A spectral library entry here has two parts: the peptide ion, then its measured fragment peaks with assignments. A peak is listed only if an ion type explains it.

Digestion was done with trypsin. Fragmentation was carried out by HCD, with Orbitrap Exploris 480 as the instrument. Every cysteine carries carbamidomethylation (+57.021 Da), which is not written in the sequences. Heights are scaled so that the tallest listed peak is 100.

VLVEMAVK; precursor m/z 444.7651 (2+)
185.165 = 100% <a2>
676.369 = 77% <y6>
129.102 = 45% <y1-H2O>
213.160 = 38% <b2>
577.301 = 37% <y5>
431.196 = 35% <int. VEMA>
147.113 = 33% <y1>
317.218 = 28% <y3>
789.452 = 24% <y7>
448.258 = 24% <y4>
360.159 = 19% <int. VEM>
246.182 = 19% <y2>
130.086 = 18% <y1-NH3>
332.127 = 13% <int. EMA>
559.290 = 6% <y5-H2O>
342.203 = 5% <int. LVE>
Assignment confidence: 99%

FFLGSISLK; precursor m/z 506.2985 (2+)
120.081 = 100% <F immonium>
267.150 = 51% <a2>
717.450 = 42% <y7>
604.366 = 27% <y6>
295.144 = 14% <b2>
347.229 = 14% <y3>
864.519 = 9% <y8>
147.113 = 6% <y1>
260.197 = 4% <y2>
129.102 = 4% <y1-H2O>
547.344 = 4% <y5>
233.165 = 4% <int. FL-CO>
345.177 = 4% <int. GSIS>
258.146 = 3% <int. LGS>
240.135 = 3% <int. LGS-H2O>
460.312 = 3% <y4>
699.439 = 2% <y7-H2O>
130.086 = 2% <y1-NH3>
586.354 = 2% <y6-H2O>
173.129 = 2% <int. SI-CO>
201.123 = 2% <int. SI>
405.213 = 1% <int. FLGS>
261.160 = 1% <int. FL>
Assignment confidence: 99%

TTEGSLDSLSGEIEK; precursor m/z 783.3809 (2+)
977.478 = 100% <y9>
185.092 = 79% <b2-H2O>
1234.616 = 77% <y12>
662.336 = 69% <y6>
862.451 = 69% <y8>
175.108 = 62% <a2>
203.103 = 56% <b2>
130.086 = 53% <y1-NH3>
1090.562 = 49% <y10>
1363.659 = 43% <y13>
575.303 = 35% <y5>
129.102 = 31% <y1-H2O>
314.135 = 30% <b3-H2O>
1177.596 = 30% <y11>
147.113 = 29% <y1>
775.421 = 29% <y7>
389.240 = 22% <y3>
276.155 = 19% <y2>
258.145 = 18% <y2-H2O>
274.104 = 17% <int. EGS>
1345.648 = 16% <y13-H2O>
231.098 = 12% <int. TE>
256.093 = 12% <int. EGS-H2O>
458.189 = 11% <b5-H2O>
288.119 = 11% <int. TEG>
959.471 = 10% <y9-H2O>
187.071 = 10% <int. EG>
270.109 = 9% <int. TEG-H2O>
173.129 = 9% <int. SL-CO>
1216.604 = 9% <y12-H2O>
159.076 = 8% <int. EG-CO>
387.187 = 8% <int. EGSL>
213.087 = 8% <int. TE-H2O>
371.156 = 7% <b4-H2O>
201.123 = 7% <int. SL>
518.282 = 7% <y4>
316.150 = 6% <int. SLD>
Assignment confidence: 99%

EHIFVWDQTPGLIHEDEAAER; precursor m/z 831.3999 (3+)
267.109 = 100% <b2>
1336.649 = 86% <y12>
380.193 = 65% <b3>
956.406 = 57% <y8>
249.099 = 54% <b2-H2O>
668.828 = 47% <y12^2>
819.347 = 27% <y7>
159.092 = 25% <W immonium>
1069.491 = 24% <y9>
110.071 = 22% <H immonium>
527.261 = 20% <b4>
626.330 = 20% <b5>
362.182 = 20% <b3-H2O>
478.707 = 20% <y8^2>
933.934 = 18% <y16^2>
575.278 = 18% <y5>
690.305 = 16% <y6>
509.251 = 15% <b4-H2O>
175.119 = 15% <y1>
120.081 = 13% <F immonium>
261.160 = 11% <int. IF>
1239.597 = 11% <y11>
1057.003 = 10% <y18^2>
774.870 = 10% <y14-NH3^2>
1437.697 = 10% <y13>
719.353 = 9% <y13^2>
446.237 = 9% <y4>
840.894 = 9% <y15^2>
430.173 = 9% <int. WDQ>
268.166 = 8% <int. PGL>
233.165 = 8% <int. IF-CO>
983.468 = 8% <y17^2>
244.093 = 7% <int. DQ>
925.425 = 7% <y16-NH3^2>
239.114 = 6% <a2>
251.151 = 6% <int. HI>
608.321 = 6% <b5-H2O>
302.114 = 6% <int. WD>
531.220 = 6% <int. WDQT>
155.081 = 6% <int. PG>
927.436 = 5% <b7>
598.335 = 5% <a5>
1182.577 = 5% <y10>
1113.545 = 5% <y19^2>
1156.541 = 5% <b9>
812.409 = 5% <b6>
535.249 = 4% <y9^2>
216.098 = 4% <int. DQ-CO>
774.376 = 4% <y14-H2O^2>
783.381 = 4% <y14^2>
Assignment confidence: 99%